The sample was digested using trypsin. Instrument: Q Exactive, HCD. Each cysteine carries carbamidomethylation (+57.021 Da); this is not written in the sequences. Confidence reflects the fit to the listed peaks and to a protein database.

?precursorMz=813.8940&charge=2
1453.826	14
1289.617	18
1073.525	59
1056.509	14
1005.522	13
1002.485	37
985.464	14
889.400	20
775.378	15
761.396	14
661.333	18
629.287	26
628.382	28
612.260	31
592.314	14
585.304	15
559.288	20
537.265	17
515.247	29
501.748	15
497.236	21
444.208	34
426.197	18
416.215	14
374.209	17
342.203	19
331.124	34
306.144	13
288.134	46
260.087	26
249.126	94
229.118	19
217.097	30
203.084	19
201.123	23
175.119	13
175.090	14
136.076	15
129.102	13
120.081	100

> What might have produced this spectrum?
* SGDALANPYLAFSAMV (0.99)

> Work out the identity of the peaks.
249.126 is y2; 260.087 is b3; 331.124 is b4; 444.208 is b5; 515.247 is b6; 629.287 is b7; 889.400 is b9; 1002.485 is b10; 1073.525 is b11; 426.197 is b5-H2O; 497.236 is b6-H2O; 612.260 is b7-NH3; 985.464 is b10-NH3; 1289.617 is b13-H2O; 416.215 is a5; 175.090 is AM-CO internal; 203.084 is AM internal; 288.134 is AFS-H2O internal; 306.144 is AFS internal; 374.209 is PYL internal; 592.314 is PYLAF internal; 120.081 is immonium F; 136.076 is immonium Y

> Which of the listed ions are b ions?
b3, b4, b5, b6, b7, b9, b10 and b11.

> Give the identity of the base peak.
m/z 120.081 corresponds to immonium F, i.e. the immonium ion of phenylalanine.

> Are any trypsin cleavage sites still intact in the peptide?
Count: 0.